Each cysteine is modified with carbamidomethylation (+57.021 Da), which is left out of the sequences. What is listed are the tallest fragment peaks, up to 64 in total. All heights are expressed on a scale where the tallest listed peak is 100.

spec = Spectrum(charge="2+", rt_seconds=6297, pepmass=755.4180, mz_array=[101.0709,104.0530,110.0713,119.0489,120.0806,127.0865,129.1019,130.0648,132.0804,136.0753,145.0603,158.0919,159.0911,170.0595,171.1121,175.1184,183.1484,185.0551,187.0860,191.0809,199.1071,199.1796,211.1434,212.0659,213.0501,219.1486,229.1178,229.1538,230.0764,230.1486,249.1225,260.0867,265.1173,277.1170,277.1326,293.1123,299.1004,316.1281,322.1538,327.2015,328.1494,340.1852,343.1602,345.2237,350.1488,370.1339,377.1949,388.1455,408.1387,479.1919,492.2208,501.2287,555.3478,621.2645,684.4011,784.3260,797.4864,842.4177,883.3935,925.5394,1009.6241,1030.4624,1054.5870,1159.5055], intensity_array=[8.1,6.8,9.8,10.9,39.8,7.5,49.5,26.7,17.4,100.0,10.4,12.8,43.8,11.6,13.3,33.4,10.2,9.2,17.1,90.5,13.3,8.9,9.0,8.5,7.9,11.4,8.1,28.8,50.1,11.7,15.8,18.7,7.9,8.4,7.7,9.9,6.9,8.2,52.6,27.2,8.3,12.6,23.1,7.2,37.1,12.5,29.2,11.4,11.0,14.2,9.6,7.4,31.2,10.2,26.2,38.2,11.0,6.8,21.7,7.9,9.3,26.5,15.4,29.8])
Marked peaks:
175.1184 y1 +R
345.2237 y3 +IG
684.4011 y6 +PLE
797.4864 y7 +L
925.5394 y8 +Q
1054.5870 y9 +E
230.0764 b2 +DN
343.1602 b3 +L
158.0919 y1-NH3
212.0659 b2-H2O
213.0501 b2-NH3
101.0709 Imm-Q
Top candidate: DNLIEQLPLEIGR, probability 0.99
Modified residues: none; Error: +1.1 ppm; Bond coverage: 8 of 12; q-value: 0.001; Neutral mass: 1508.821 Da; Order not fixed by the main ion series: D1-N2, P8-E10, I11-G12
Likely interfering peptide: YWEFVYEDAMR, 2+, precursor 754.83. Ions: b2 350.1488, y3 377.1949, b3 479.1919, y4 492.2208, y5 621.2645, y6 784.3260, y7 883.3935, y8 1030.4624, y9 1159.5055

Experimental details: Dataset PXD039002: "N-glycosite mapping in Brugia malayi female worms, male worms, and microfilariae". Sample species: Brugia malayi. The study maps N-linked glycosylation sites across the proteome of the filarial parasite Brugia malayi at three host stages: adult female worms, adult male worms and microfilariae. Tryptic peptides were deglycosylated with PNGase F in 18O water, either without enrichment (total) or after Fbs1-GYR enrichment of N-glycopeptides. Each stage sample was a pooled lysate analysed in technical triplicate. Experimental condition: material: microfilariae; time: microfilariae; treatment: PNGase F deglycosylation in 18O water; extract: total tryptic peptides (no enrichment). Proteins were cut into peptides with trypsin. Note that the data were acquired on Q Exactive with HCD fragmentation.